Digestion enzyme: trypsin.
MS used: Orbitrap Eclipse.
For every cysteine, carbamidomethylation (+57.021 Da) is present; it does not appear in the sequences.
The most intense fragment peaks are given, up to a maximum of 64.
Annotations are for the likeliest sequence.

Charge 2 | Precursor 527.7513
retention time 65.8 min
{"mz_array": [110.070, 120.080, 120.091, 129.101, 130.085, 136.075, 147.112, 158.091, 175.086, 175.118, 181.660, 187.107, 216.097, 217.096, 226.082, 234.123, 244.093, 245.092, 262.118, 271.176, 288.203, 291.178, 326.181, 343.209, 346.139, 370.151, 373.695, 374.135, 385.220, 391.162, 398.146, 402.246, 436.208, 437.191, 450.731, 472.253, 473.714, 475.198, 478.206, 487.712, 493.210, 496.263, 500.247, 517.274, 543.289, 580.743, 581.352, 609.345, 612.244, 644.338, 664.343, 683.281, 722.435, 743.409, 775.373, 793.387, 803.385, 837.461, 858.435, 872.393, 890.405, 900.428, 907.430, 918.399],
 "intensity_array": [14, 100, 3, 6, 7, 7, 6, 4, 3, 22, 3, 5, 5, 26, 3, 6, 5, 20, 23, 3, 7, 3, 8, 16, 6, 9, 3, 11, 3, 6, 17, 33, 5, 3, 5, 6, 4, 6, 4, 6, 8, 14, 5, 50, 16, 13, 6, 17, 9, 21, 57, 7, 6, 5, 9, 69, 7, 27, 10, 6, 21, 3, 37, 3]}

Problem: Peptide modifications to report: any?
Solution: No, nothing to report.

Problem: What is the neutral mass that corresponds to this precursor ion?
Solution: The calculation (m/z − 1.00728) × 2 returns 1053.488 Da.

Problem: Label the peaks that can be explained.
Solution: F immonium (120.08), y1-NH3+ (158.09), y1+ (175.12), NE-CO internal (216.10), NE-H2O internal (226.08), a2+ (234.12), NE internal (244.09), b2-NH3+ (245.09), b2+ (262.12), y2-NH3+ (271.18), y2+ (288.20), b3-NH3+ (374.14), y3-NH3+ (385.22), b3+ (391.16), y3+ (402.25), y4-NH3+ (500.25), y4+ (517.27), y5+ (664.34), y6-H2O+ (775.37), y6+ (793.39), y7-NH3+ (890.41), y7+ (907.43)

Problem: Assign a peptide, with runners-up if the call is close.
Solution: FNEFDNLR
Confidence: confident
Probable co-eluting peptide: RPQNLLDVTAEPAR (3+), giving y3+ (343.21), y4+ (472.25), b4+ (496.26), y5+ (543.29), b5+ (609.35), y6+ (644.34), b6+ (722.44), y7+ (743.41), b7+ (837.46), y8+ (858.44)